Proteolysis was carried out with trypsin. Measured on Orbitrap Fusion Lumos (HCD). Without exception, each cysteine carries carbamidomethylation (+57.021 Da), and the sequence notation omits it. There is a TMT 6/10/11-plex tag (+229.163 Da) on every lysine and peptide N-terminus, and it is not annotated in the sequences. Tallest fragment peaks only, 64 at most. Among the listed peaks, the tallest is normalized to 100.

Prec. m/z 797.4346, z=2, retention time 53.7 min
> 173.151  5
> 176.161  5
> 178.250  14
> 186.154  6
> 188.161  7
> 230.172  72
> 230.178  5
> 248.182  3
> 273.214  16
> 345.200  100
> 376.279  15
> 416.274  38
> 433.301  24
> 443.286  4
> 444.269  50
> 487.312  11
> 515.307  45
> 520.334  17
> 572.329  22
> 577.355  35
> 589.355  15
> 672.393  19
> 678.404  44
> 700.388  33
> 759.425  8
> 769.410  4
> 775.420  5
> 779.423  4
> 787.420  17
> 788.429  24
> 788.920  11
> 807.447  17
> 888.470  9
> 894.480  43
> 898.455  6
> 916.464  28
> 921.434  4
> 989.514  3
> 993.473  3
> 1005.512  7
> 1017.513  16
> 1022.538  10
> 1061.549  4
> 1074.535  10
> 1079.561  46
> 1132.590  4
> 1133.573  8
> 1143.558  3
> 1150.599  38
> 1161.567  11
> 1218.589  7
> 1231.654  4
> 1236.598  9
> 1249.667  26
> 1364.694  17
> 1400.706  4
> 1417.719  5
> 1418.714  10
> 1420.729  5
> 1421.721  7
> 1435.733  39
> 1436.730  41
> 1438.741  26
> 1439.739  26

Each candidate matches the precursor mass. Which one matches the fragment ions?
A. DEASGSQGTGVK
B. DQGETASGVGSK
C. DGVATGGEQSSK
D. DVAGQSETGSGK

DVAGQSETGSGK, option D.

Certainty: 99%
Explained peaks:
- y1, 376.279
- y2, 433.301
- y3, 520.334
- y4, 577.355
- y5, 678.404
- y6, 807.447
- y7, 894.480
- y8, 1022.538
- y9, 1079.561
- y10, 1150.599
- y11, 1249.667
- b1, 345.200
- b2, 444.269
- b3, 515.307
- b4, 572.329
- b5, 700.388
- b6, 787.420
- b7, 916.464
- b8, 1017.513
- b9, 1074.535
- b10, 1161.567
- b11, 1218.589
- y8-NH3, 1005.512
- y9-H2O, 1061.549
- y10-H2O, 1132.590
- y10-NH3, 1133.573
- y11-H2O, 1231.654
- b6-H2O, 769.410
- b7-H2O, 898.455
- b10-H2O, 1143.558
- a2, 416.274
- a3, 487.312
- a5, 672.393
- a6, 759.425
- a7, 888.470
- a8, 989.514
- precursor-H2O^2+, 788.429
- precursor-NH3^2+, 788.920
- intact tag, 230.172